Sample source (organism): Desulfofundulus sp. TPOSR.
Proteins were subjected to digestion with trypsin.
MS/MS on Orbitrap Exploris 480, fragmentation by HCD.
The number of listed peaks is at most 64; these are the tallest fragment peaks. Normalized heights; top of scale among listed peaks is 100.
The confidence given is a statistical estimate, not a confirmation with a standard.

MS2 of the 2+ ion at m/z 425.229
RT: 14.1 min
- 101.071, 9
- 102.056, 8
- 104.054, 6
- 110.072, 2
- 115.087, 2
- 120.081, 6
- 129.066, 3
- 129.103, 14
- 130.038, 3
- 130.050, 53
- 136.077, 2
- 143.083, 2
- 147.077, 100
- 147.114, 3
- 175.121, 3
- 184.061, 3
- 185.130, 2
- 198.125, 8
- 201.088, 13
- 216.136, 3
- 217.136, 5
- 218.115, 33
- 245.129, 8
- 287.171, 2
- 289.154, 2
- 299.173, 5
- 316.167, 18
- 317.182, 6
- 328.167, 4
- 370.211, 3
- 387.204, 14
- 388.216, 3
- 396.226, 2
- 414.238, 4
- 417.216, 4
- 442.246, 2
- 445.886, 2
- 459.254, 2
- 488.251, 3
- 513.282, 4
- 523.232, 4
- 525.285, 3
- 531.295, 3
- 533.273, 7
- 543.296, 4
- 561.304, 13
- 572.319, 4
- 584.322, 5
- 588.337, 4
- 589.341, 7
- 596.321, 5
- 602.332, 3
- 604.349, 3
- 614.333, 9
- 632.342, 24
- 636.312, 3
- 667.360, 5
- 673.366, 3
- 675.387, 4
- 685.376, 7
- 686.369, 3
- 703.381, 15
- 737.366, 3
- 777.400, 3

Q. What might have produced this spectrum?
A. KSTPFAAQ
Certainty: 99%

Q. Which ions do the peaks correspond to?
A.
immonium Q: 101.071
int AA-CO: 115.087
immonium F: 120.081
y1-H2O+: 129.066
y1-NH3+: 130.050
int AA: 143.083
y1+: 147.077
b2-H2O+: 198.125
y2-NH3+: 201.088
b2+: 216.136
int PF-CO: 217.136
y2+: 218.115
int PF: 245.129
y3+: 289.154
b3-H2O+: 299.173
int PFA: 316.167
b3+: 317.182
int PFAA: 387.204
b4-H2O+: 396.226
b4+: 414.238
int TPFA: 417.216
y5+: 533.273
b5-H2O+: 543.296
b5+: 561.304
a6+: 604.349
b6-H2O+: 614.333
b6+: 632.342
a7+: 675.387
b7-H2O+: 685.376
b7+: 703.381

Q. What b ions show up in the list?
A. b2, b3, b4, b5, b6 and b7.

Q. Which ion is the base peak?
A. Identity of m/z 147.077: y1+ - the last residue (Q), charge 1+.